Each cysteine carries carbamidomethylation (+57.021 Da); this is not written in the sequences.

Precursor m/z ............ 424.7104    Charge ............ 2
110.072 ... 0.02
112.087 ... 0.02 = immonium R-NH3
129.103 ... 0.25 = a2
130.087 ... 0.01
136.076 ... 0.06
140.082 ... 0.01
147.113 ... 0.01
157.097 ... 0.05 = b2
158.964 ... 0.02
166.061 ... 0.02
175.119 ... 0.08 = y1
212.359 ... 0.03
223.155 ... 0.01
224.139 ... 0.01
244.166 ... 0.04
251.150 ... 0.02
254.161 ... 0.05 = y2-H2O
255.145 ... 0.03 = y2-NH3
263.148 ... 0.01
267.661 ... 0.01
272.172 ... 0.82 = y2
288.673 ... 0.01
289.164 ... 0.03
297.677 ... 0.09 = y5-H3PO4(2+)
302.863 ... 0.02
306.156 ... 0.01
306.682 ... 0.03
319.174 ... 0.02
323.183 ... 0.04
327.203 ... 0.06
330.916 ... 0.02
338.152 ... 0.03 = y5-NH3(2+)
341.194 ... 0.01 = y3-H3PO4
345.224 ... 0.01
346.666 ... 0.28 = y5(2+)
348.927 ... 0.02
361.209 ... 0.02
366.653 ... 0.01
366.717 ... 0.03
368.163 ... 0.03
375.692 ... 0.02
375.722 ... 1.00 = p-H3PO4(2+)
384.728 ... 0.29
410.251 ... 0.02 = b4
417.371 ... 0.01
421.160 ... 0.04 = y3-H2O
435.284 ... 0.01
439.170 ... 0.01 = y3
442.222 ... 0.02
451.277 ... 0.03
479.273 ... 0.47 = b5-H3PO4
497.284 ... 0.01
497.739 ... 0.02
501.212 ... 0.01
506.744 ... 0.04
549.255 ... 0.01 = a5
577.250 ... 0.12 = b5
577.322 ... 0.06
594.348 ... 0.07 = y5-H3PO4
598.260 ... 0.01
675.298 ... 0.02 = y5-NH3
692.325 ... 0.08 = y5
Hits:
1) GVPRS(+79.97)PR (confidence 0.95)
Theoretical neutral mass: 847.4066 Da
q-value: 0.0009
Taxon: Homo sapiens
Order not fixed by the main ion series: G1-V2, P3-R4

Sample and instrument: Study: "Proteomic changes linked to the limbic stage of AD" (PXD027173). Species sampled: Homo sapiens. Recorded for this sample: material: brain tissue, entorhinal cortex; clinical group: Alzheimer's disease (Braak stage III-IV); extract: Fe(III)-IMAC phosphopeptide enrichment. Cleaved with trypsin. How were the spectra acquired? On Q Exactive HF, using HCD.